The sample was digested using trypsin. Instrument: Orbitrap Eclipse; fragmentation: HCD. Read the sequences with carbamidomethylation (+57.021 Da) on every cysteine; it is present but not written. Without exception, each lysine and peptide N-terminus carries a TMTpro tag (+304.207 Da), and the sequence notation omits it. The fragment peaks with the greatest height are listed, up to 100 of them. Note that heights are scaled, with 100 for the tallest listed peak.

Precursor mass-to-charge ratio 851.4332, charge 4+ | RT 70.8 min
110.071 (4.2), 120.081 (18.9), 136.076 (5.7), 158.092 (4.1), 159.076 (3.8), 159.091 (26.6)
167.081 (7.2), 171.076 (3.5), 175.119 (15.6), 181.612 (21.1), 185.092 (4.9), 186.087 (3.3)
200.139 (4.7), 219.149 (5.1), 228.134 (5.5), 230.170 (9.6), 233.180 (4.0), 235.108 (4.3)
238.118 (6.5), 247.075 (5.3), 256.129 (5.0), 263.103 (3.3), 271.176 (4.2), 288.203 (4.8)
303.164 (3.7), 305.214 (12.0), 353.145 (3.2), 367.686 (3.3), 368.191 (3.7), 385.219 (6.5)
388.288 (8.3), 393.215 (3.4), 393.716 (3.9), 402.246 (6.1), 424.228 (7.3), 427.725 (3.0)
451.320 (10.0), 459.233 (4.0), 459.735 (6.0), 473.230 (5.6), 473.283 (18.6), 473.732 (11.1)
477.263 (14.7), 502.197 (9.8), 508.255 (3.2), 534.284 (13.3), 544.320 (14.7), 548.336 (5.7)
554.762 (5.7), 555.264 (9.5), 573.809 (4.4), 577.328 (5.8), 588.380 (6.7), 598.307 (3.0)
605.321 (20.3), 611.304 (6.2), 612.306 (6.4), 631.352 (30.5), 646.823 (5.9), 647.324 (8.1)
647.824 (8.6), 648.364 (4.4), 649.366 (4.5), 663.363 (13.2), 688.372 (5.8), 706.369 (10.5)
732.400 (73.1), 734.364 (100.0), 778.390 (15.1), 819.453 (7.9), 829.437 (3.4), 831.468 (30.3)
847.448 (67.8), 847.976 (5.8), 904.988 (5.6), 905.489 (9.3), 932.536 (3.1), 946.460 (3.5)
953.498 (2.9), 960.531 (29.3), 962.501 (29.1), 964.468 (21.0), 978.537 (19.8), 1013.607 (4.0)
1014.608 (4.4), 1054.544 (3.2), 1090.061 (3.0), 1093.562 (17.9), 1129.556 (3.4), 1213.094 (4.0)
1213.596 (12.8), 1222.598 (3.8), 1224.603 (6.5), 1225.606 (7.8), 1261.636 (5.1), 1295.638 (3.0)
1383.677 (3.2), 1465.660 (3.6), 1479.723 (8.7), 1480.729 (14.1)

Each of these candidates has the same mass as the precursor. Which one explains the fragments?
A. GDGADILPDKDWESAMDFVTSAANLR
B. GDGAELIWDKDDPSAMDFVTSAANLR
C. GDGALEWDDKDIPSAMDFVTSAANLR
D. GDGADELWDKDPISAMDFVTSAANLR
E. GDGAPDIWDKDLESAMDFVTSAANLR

Choose B, GDGAELIWDKDDPSAMDFVTSAANLR. Ion types: b and y; matched: 18 for A, 25 for B, 21 for C, 18 for D and 18 for E.

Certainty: high
Peak assignments: y1 175.12, y2 288.20, y3 402.25, y4 473.28, y5 544.32, y6 631.35, y7 732.40, y8 831.47, y9 978.54, y10 1093.56, y11 1224.60, y12 1295.64, y14 1479.72, b2 477.26, b3 534.28, b4 605.32, b5 734.36, b6 847.45, b7 960.53, b9 1261.64, b11^2 904.99, b12^2 962.50, b14^2 1054.54, b15^2 1090.06, b17^2 1213.09, y1-NH3 158.09, y2-NH3 271.18, y3-NH3 385.22, b6-H2O 829.44, b12-H2O^2 953.50, a4 577.33, a5 706.37, a6 819.45, a7 932.54, int SA 159.08, int PS-H2O 167.08, int PS 185.09, int AN 186.09, int NL-CO 200.14, int NL 228.13, int DF-CO 235.11, int PSA-H2O 238.12, int MD 247.08, int PSA 256.13, int DF 263.10, int PSAMD 502.20, int DK 548.34, int DKD 663.36, int DKDD 778.39, imm(F) 120.08, imm(W) 159.09, tag ion 305.21, b11^2+i 905.49, y11+i 1225.61, y14+i 1480.73